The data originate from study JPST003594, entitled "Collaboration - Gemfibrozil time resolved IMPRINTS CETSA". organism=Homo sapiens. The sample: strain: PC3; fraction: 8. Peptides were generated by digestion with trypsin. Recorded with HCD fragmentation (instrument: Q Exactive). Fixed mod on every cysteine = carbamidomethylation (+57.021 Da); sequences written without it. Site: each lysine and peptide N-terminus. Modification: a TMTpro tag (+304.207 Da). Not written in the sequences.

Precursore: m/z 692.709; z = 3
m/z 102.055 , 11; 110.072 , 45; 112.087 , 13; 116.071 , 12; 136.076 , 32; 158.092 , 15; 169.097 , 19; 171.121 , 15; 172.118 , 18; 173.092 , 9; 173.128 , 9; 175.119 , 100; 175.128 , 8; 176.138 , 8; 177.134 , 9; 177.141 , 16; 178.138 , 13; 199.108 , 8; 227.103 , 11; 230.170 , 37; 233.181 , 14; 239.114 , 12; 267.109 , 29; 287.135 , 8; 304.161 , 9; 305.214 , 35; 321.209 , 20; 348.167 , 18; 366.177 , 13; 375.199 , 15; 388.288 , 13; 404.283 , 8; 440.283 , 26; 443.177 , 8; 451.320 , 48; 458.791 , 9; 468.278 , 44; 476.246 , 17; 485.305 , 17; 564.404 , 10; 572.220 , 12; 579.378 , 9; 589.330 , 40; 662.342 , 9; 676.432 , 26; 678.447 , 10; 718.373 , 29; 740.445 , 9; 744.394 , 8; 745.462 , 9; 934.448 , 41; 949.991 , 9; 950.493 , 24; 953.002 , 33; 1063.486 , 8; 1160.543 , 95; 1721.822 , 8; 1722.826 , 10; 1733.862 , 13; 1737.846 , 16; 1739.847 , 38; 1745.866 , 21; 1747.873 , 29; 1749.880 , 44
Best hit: YKP(+15.99)ESEELTAER
Confidence: 0.25
Precursor neutral mass: 2075.105 Da
Peak labels:
- 102.06: imm E
- 112.09: imm R-NH3
- 136.08: imm Y
- 158.09: y1-NH3
- 175.12: y1
- 287.14: y2-NH3
- 304.16: y2
- 305.21: cleaved tag
- 375.20: y3
- 440.28: a1
- 468.28: b1
- 476.25: y4
- 589.33: y5
- 718.37: y6
- 744.39: b7++
- 934.45: y8
- 1063.49: y9